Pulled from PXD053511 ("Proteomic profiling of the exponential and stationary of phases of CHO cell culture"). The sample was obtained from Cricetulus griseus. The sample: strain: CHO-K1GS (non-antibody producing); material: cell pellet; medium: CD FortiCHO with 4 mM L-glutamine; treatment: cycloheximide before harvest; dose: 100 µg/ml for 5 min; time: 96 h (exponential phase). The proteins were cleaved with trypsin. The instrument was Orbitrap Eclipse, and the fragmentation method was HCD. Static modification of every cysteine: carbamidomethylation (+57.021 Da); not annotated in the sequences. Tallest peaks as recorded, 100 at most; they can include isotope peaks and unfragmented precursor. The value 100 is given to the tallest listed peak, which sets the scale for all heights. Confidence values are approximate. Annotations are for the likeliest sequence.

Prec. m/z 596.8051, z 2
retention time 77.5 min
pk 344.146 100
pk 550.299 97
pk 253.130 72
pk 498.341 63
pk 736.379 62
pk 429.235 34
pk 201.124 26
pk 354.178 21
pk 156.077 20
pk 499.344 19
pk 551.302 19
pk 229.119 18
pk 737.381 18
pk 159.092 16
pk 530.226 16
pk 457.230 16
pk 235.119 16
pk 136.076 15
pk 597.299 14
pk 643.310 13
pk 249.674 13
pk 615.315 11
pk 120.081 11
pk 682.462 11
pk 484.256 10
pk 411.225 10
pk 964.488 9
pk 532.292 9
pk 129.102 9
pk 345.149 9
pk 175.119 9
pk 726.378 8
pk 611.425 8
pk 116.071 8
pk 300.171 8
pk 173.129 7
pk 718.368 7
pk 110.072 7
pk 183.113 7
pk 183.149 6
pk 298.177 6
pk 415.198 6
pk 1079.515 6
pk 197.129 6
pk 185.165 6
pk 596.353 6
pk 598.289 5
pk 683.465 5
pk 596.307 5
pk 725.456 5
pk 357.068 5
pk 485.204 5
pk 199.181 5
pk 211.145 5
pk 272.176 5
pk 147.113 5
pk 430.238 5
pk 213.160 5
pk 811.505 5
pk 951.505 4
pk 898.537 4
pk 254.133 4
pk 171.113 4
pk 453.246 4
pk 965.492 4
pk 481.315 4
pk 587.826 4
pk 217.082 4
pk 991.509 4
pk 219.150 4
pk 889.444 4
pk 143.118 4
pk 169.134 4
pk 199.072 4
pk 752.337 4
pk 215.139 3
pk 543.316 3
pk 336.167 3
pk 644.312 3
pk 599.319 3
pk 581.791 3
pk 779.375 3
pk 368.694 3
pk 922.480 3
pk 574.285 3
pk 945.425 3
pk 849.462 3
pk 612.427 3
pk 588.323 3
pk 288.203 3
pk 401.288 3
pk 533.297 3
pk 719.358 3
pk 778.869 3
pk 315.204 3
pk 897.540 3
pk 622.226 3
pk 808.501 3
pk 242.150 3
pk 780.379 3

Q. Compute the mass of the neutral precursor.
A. Using (m/z − 1.00728) × 2, the mass is 1191.596 Da.

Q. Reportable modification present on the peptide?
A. None to report.

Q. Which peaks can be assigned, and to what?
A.
mz,ion
110.072,H immonium
156.077,y1+
159.092,W immonium
169.134,internal-PV-CO
197.129,internal-PV
201.124,a2+
229.119,b2+
235.119,y2-H2O+
253.130,y2+
254.133,y2+ iso1
272.176,internal-IW-CO
298.177,internal-PVT
300.171,internal-IW
336.167,y3-H2O+
344.146,b3+
345.149,b3+ iso1
354.178,y3+
368.694,y6++
415.198,internal-DIW
429.235,a4+
430.238,a4+ iso1
453.246,y4+
457.230,b4+
484.256,internal-WPVT
530.226,internal-DDIW
532.292,y5-H2O+
533.297,y5-H2O+ iso1
550.299,y5+
551.302,y5+ iso1
615.315,a5+
643.310,b5+
644.312,b5+ iso1
718.368,y6-H2O+
736.379,y6+
737.381,y6+ iso1
849.462,y7+
964.488,y8+
965.492,y8+ iso1
1079.515,y9+

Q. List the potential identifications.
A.
  LDDIWPVTPH [very high, 99%]

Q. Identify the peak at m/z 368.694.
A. For m/z 368.694, the assignment is y6++: the last 6 residues (WPVTPH), charge 2+.

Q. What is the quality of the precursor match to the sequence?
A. m/z (calc) = 596.8035; error = +2.7 ppm.

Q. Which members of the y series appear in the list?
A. y1, y2, y3, y4, y5, y6, y7, y8 and y9.